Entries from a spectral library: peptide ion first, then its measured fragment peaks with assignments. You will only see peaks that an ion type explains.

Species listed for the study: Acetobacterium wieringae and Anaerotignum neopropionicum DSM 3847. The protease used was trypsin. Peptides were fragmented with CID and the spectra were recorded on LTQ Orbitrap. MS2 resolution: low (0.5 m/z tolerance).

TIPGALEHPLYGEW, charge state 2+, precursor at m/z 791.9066
[684.9] 100.00 (y12^2+)
[1368.5] 7.01 (y12)
[689.8] 4.25 (b13^2+)
[1192.5] 4.08 (b11)
[675.8] 2.96 (y12-H2O^2+)
[1164.5] 2.09 (a11)
[682.3] 1.72 (b7)
[1029.5] 1.69 (b10)
Conf.: 99%

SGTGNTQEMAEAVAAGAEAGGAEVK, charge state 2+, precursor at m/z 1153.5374
[1030.6] 100.00 (y12)
[888.5] 70.26 (y10)
[959.4] 58.74 (y11)
[1400.5] 36.57 (y16)
[1329.6] 36.21 (y15)
[1200.5] 32.23 (y14)
[1258.5] 32.18 (b13-H2O)
[1276.5] 26.81 (b13)
[1031.6] 21.75 (y12 isotope)
[1129.7] 21.57 (y13)
[1418.5] 19.21 (b15)
[1347.4] 17.03 (b14)
[1088.5] 14.51 (b11-H2O)
[1401.5] 13.76 (y16 isotope)
[889.5] 13.54 (y10 isotope)
[760.5] 11.57 (y8)
[831.5] 11.21 (y9)
[631.5] 10.84 (y7)
[1419.6] 10.46 (b15 isotope)
[1660.8] 10.22 (y18)
[1106.3] 8.84 (b11)
[1531.6] 8.31 (y17)
[1201.7] 8.10 (y14 isotope)
[757.2] 7.50 (b8-H2O)
[1277.5] 7.47 (b13 isotope)
[560.3] 6.17 (y6)
[1130.6] 5.51 (y13 isotope)
[942.4] 4.98 (y11-NH3)
[1546.5] 4.98 (b17)
[1177.4] 4.92 (b12)
[977.5] 4.23 (b10)
[870.3] 4.10 (y10-H2O)
[1547.4] 3.74 (b17 isotope)
[1012.6] 3.59 (y12-H2O)
[1931.7] 3.54 (b22)
[1081.5] 3.41 (y23^2+)
[1788.9] 3.22 (y19)
[1348.5] 3.13 (b14 isotope)
[1661.9] 3.09 (y18 isotope)
[742.4] 3.02 (y8-H2O)
[1803.8] 3.01 (b20)
[1475.5] 2.87 (b16)
[1789.7] 2.78 (y19 isotope)
[1657.7] 2.73 (b18-H2O)
[628.3] 2.72 (b7-H2O)
[1889.9] 2.70 (y20)
[906.3] 2.66 (b9)
[1785.7] 1.99 (b20-H2O)
[1178.5] 1.93 (b12 isotope)
Conf.: 99%